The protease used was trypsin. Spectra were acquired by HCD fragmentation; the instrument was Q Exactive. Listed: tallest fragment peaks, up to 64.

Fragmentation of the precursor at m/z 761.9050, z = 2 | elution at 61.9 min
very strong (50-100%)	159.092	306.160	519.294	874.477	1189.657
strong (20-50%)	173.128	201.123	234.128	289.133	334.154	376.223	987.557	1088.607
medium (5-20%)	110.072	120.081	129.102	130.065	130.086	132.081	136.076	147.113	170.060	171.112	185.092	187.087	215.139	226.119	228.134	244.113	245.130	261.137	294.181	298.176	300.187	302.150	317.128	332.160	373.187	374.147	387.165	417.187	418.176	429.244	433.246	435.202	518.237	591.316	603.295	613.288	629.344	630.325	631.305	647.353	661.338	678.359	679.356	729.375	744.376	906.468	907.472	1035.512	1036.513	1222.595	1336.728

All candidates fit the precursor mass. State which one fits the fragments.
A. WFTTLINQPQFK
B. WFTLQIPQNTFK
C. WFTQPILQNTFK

Option A, WFTTLINQPQFK. How many b and y ions match? 11 for A, 7 for B and 7 for C.

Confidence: high
Assignments:
120.08 immonium F
129.10 y1-H2O
130.09 y1-NH3
147.11 y1
159.09 immonium W
215.14 int TL
226.12 int QP
228.13 int IN
294.18 y2
306.16 a2
334.15 b2
373.19 int PQF
435.20 b3
518.24 b4-H2O
519.29 y4
630.33 y5-NH3
647.35 y5
874.48 y7
987.56 y8
1088.61 y9
1189.66 y10
1336.73 y11